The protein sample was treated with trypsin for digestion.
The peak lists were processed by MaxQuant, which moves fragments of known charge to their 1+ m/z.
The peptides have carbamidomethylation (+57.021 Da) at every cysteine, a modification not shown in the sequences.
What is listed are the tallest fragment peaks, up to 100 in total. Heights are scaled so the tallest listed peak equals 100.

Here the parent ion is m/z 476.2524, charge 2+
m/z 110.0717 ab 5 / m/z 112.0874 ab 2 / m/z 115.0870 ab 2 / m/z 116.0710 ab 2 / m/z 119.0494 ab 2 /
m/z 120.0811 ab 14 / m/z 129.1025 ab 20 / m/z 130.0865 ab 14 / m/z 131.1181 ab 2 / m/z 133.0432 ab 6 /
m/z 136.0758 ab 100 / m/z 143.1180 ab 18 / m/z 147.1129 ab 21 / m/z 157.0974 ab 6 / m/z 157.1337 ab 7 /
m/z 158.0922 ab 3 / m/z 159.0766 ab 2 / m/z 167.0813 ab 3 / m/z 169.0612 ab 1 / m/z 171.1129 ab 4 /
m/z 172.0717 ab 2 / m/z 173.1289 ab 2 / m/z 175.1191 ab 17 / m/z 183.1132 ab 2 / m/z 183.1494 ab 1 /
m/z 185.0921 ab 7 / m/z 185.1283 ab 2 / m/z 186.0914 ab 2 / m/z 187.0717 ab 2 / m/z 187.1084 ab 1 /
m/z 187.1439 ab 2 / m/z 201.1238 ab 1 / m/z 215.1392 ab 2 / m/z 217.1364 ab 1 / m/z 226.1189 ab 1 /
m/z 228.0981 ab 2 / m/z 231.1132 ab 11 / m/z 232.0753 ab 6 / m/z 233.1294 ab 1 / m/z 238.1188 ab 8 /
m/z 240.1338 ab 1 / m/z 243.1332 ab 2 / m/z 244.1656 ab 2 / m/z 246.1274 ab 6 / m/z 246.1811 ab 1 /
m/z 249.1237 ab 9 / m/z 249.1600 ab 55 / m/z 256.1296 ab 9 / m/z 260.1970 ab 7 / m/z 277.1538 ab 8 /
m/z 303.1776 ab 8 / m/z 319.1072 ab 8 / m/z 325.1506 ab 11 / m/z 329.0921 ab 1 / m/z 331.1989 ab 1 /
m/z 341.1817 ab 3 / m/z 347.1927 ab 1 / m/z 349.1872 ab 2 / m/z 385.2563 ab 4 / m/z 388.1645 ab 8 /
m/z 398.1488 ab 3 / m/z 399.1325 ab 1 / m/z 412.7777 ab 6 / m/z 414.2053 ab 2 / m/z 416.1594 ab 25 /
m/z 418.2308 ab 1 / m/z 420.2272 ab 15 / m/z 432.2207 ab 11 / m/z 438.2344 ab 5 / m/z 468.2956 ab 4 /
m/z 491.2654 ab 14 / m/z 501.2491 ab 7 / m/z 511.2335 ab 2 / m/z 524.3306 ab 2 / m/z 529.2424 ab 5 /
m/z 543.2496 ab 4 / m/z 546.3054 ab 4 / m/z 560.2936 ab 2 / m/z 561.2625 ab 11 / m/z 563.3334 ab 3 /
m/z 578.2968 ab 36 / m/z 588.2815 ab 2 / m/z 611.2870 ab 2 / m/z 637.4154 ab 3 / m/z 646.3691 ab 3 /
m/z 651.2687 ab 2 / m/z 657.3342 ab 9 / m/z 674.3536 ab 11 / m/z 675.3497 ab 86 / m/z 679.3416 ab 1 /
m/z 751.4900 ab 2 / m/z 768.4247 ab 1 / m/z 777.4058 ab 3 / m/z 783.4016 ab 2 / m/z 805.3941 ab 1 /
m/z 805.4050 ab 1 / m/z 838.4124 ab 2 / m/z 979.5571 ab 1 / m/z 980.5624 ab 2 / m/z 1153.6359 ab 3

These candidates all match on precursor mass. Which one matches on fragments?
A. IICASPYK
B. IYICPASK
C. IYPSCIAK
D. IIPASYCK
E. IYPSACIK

Answer: E
Number of matched b and y ions: 3 for A, 5 for B, 7 for C, 3 for D and 9 for E.

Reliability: 99%
Interpreted peaks:
| m/z | ion |
|---|---|
| 147.1129 | y1 |
| 260.1970 | y2 |
| 420.2272 | y3 |
| 491.2654 | y4 |
| 578.2968 | y5 |
| 675.3497 | y6 |
| 838.4124 | y7 |
| 277.1538 | b2 |
| 805.3941 | b7 |
| 129.1025 | y1-H2O |
| 130.0865 | y1-NH3 |
| 657.3342 | y6-H2O |
| 249.1600 | a2 |
| 157.0974 | internal PS-CO |
| 159.0766 | internal SA |
| 167.0813 | internal PS-H2O |
| 185.0921 | internal PS |
| 232.0753 | internal AC |
| 238.1188 | internal PSA-H2O |
| 256.1296 | internal PSA |
| 319.1072 | internal SAC |
| 416.1594 | internal PSAC |
| 529.2424 | internal PSACI |
| 133.0432 | Imm-C(cam) |
| 136.0758 | Imm-Y |